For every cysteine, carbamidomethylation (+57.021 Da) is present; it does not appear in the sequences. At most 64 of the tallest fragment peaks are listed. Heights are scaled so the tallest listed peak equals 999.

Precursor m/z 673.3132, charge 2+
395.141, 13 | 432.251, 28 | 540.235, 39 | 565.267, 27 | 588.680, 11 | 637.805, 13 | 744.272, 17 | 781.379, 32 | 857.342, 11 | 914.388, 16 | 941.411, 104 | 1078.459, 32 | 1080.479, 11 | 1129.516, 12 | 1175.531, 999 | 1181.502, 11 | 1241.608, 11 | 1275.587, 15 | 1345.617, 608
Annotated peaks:
432.251 → y4
781.379 → y7
941.411 → y8
1078.459 → y9
1175.531 → y10
637.805 → y11^2
914.388 → b8
744.272 → int(PHCSFD)
Possible peptides:
* AVPHCSFDLGSR [very high]
Elemental formula: C57H88N18O18S
Error: -9.4 ppm
Backbone bonds with an ion: 6 of 11
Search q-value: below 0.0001
From protein: Uncharacterized protein (PDIGIT_LOCUS8243, A0A9W4XRS5)
Position in protein: 274-285
Taxon: Periconia digitata
Stretches of unproven order: S6-D8, L9-R12

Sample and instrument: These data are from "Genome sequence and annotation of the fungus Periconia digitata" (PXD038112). The sample was prepared from Periconia digitata. Sample details: strain: Y3 (CNCM I-4278); material: mycelium. Protease for the digest: trypsin. Recorded on timsTOF Pro.